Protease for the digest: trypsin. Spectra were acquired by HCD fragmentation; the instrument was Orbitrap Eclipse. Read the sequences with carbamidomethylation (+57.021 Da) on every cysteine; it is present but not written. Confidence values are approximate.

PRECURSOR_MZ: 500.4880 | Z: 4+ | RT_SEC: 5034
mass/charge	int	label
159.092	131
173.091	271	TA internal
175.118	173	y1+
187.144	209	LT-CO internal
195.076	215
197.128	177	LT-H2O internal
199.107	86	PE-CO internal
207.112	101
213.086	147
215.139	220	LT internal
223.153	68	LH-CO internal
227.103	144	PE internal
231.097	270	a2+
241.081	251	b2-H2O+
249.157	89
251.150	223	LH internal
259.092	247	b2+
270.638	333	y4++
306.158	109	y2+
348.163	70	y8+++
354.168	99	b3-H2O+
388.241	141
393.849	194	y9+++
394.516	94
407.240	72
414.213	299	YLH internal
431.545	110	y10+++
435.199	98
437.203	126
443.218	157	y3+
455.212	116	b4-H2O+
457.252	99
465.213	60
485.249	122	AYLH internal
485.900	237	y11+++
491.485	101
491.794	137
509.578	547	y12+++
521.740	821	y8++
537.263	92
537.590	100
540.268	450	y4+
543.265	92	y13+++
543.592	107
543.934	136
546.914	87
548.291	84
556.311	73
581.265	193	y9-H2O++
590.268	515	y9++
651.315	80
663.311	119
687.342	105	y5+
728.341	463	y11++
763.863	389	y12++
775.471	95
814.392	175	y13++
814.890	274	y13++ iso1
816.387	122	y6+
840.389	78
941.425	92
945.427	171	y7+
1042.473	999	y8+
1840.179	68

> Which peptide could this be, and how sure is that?
1. EELTAYLHPEEFPHMR 99%

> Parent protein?
Reticulocalbin-3 (A0A8C2LGE9), residues 186 to 201; the same sequence is also encoded elsewhere (other genes: 2).

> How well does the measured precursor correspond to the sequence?
Calculated m/z: 500.4899; error: -3.8 ppm.

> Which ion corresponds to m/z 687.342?
The signal at m/z 687.342 corresponds to y5+, namely the last 5 residues (FPHMR), charge 1+.